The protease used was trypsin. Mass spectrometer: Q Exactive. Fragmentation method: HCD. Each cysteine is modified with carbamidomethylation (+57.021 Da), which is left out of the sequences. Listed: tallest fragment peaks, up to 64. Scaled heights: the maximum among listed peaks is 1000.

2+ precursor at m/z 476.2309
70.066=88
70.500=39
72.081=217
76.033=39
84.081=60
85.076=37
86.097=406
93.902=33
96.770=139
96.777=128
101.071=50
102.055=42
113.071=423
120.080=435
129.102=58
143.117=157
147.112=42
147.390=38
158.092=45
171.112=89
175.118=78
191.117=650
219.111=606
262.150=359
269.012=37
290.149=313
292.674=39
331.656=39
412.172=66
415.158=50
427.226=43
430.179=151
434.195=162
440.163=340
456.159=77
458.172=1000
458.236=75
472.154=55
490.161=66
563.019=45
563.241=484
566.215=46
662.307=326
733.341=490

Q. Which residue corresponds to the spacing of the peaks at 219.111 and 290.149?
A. The gap comes to 71.038. The residue that fits is alanine (A), residue mass 71.037.

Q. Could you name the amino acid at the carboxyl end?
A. Arginine, symbol R.

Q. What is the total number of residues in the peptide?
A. Residues: 9.

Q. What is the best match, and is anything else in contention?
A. AFAVEGDSR, high

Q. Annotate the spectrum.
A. 72.081 -> V immonium; 102.055 -> E immonium; 120.080 -> F immonium; 143.117 -> internal-AV-28; 158.092 -> y1-17; 171.112 -> internal-AV; 175.118 -> y1; 191.117 -> a2; 219.111 -> b2; 262.150 -> y2; 290.149 -> b3; 331.656 -> y6^2; 434.195 -> y4; 563.241 -> y5; 662.307 -> y6; 733.341 -> y7